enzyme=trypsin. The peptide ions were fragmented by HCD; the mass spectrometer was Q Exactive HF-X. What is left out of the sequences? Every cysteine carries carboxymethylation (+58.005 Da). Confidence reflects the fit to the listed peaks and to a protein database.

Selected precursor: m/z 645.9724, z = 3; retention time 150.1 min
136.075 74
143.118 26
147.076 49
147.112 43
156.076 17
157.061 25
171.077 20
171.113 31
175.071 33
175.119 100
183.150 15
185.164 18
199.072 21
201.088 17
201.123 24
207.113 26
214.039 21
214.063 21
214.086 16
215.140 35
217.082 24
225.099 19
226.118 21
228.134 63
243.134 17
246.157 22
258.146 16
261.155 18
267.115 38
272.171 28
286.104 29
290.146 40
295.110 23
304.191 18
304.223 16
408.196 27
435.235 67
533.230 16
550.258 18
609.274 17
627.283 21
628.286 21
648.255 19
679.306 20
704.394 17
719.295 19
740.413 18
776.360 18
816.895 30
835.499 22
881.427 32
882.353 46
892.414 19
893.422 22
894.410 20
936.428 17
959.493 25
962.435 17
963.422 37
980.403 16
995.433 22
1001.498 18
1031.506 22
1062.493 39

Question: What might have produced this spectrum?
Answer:
- SSETSQERPAALEDYPR (0.99)

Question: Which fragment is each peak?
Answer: 136.075 -> imm(Y), 147.076 -> a2, 157.061 -> b2-H2O, 175.071 -> b2, 175.119 -> y1, 272.171 -> y2, 286.104 -> b3-H2O, 435.235 -> y3, 533.230 -> y4-NH3, 550.258 -> y4, 679.306 -> y5, 816.895 -> y14^2, 881.427 -> y15^2, 1031.506 -> y9

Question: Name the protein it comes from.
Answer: Sorbin and SH3 domain containing 1 (SORBS1, F7IA03, Callithrix jacchus), residues 1078 to 1094.

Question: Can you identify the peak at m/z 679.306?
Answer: m/z: 679.306 | Ion: y5 | Description: the last 5 residues (EDYPR), charge 1+

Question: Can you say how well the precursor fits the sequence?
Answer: Theory gives m/z 645.9729; the error is then -0.8 ppm.

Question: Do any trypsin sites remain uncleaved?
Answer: It has none.